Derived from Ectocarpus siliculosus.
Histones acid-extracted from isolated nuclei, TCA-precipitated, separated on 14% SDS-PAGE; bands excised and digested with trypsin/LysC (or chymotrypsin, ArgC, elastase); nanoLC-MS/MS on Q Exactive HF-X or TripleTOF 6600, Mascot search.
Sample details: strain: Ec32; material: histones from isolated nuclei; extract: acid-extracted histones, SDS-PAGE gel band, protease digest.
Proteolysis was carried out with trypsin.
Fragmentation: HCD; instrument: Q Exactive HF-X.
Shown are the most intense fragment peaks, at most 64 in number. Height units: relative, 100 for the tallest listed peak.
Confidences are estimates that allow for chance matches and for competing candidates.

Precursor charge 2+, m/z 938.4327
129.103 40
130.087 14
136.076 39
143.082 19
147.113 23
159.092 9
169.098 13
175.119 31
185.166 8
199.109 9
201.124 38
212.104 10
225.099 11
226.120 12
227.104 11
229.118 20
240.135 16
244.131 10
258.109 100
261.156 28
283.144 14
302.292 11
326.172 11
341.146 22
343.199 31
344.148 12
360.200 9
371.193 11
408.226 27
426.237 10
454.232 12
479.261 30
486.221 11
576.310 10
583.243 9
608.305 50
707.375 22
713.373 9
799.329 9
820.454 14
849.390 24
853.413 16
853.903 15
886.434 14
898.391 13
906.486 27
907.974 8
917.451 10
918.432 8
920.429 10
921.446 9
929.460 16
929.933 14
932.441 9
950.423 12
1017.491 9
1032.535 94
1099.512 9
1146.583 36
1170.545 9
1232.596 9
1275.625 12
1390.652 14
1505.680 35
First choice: AADIDDENPDLVEAFNK - very strong
Elemental formula: C80H122N20O32; Mass error: -1.4 ppm; Matched intensity: 62%; Cleavages seen: 14 of 16; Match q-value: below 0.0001; From protein: Cyclic nucleotide-binding domain-containing protein (Esi_0388_0005, D8LM64); Location: 446-462; Species: Ectocarpus siliculosus; Observed mass: 1874.851 Da; Residues the ladder does not order: P9-D10
Interpreted peaks: 129.103 is y(1)-H2O, 130.087 is y(1)-NH3, 143.082 is b(2), 147.113 is y(1), 201.124 is DI-CO internal, 212.104 is NP internal, 229.118 is DI internal, 244.131 is y(2)-NH3, 258.109 is b(3), 261.156 is y(2), 326.172 is PDL internal, 341.146 is ENP internal, 343.199 is a(4), 344.148 is DID internal, 371.193 is b(4), 408.226 is y(3), 479.261 is y(4), 486.221 is b(5), 583.243 is b(6)-H2O, 608.305 is y(5), 707.375 is y(6), 820.454 is y(7), 929.933 is precursor-NH3 2+, 1032.535 is y(9), 1146.583 is y(10), 1275.625 is y(11), 1390.652 is y(12), 1505.680 is y(13)